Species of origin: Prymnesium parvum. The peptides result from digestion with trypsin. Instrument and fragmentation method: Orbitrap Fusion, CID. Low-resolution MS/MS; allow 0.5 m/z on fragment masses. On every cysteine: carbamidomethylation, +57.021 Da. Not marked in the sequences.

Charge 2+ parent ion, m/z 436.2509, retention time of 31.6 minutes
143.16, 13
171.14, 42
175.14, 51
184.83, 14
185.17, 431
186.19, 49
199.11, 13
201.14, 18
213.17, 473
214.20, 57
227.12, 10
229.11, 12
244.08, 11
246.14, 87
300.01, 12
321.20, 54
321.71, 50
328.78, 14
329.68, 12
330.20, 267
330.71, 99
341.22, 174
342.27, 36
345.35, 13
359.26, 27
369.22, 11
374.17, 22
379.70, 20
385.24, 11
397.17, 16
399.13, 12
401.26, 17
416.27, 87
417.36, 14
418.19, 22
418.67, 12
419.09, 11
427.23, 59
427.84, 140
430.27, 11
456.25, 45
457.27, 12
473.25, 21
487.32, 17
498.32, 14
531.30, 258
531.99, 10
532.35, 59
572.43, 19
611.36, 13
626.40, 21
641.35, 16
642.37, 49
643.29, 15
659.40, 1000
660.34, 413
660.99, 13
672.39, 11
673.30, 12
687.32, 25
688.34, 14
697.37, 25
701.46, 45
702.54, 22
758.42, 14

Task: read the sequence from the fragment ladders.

For the precursor at m/z 436.2509 in charge state 2+, the neutral mass is 870.487 Da.

y series | from C-terminus | start H2O + H+ (19.018):
y1 175.14: +156.12 = R
y2 246.14: +71.00 = A
y3 359.26: +113.12 = L/I
y4 416.27: +57.01 = G
y5 531.30: +115.03 = D
y6 659.40: +128.10 = K/Q
From the last y ion up to MH+: 212.09 = perhaps D + P, or L/I + V (order unknown)

The b-ion series, read from the N-terminus, with a start of 1.007 (one proton):
b2 213.17: +212.16 = perhaps D + P, or L/I + V (order unknown)
b3 341.22: +128.05 = K/Q
b4 456.25: +115.03 = D
b6 626.40: +170.15 = perhaps A + V, or G + L/I (order unknown)
b7 697.37: +70.97 = A
MH+ - H2O - last b ion: 156.11 = R

From these steps alone: [212.16 Da](K/Q)DGLAR. L = Leu or Ile.

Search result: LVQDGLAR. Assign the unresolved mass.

212.16 = LV (calculated 212.152)
The peptide's calculated mass is 870.492 Da.

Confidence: 0.99
Fragment assignments: 175.14: y1; 185.17: a2; 213.17: b2; 246.14: y2; 330.20: y6(2+); 341.22: b3; 359.26: y3; 379.70: y7(2+); 416.27: y4; 417.36: y4 13C; 427.23: precursor-H2O(2+); 456.25: b4; 457.27: b4 13C; 531.30: y5; 626.40: b6; 642.37: y6-NH3; 643.29: y6-NH3 13C; 659.40: y6; 660.34: y6 13C; 697.37: b7